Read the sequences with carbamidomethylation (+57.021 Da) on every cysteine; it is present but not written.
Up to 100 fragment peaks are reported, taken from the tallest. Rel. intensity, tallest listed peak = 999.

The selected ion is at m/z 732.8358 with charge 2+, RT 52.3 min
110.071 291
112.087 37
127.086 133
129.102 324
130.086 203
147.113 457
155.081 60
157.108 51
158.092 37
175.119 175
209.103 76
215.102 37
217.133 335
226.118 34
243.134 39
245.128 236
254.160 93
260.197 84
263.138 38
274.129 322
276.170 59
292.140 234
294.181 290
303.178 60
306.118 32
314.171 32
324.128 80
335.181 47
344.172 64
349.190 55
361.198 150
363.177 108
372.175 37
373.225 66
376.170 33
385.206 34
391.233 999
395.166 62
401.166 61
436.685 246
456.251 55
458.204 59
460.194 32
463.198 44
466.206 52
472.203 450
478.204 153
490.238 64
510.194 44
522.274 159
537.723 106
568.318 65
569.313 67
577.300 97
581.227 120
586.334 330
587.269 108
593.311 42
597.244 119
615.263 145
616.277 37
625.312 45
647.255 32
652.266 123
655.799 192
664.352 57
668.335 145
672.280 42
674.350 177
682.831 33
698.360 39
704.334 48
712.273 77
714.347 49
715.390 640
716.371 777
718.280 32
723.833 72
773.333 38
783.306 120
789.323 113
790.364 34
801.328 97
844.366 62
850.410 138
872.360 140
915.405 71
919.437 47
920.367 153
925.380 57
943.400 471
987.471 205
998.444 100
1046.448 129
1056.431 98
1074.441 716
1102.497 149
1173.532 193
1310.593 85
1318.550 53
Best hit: GPHADHGEAAMPFK
Conf.: 0.99
Elemental formula: C64H93N19O19S
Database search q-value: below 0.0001
Protein: Epidermal growth factor receptor kinase substrate 8 (Eps8, Q08509)
Position in protein: 500-513
Organism: Mus musculus
Observed mass: 1463.657 Da
Stretches of unproven order: G1-P2
Ion assignments:
147.113 y1
294.181 y2
391.233 y3
522.274 y4
593.311 y5
664.352 y6
850.410 y8
987.471 y9
1102.497 y10
1173.532 y11
587.269 y11^2+
1310.593 y12
655.799 y12^2+
155.081 b2
292.140 b3
363.177 b4
478.204 b5
615.263 b6
672.280 b7
801.328 b8
401.166 b8^2+
872.360 b9
436.685 b9^2+
943.400 b10
472.203 b10^2+
1074.441 b11
537.723 b11^2+
1318.550 b13
129.102 y1-18
130.086 y1-17
276.170 y2-18
373.225 y3-18
274.129 b3-18
460.194 b5-18
463.198 b10-18^2+
1056.431 b11-18
127.086 a2
335.181 a4
773.333 a8
844.366 a9
915.405 a10
1046.448 a11
723.833 precursor-18^2+
209.103 int. HA
217.133 int. PF-28
245.128 int. PF
324.128 int. HAD
376.170 int. MPF
395.166 int. HGEA
110.071 Imm-H

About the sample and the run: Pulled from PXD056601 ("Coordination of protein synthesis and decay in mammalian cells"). The sample comes from Mus musculus. The digesting enzyme was trypsin. Instrument: Orbitrap Exploris 480 (fragmentation by HCD).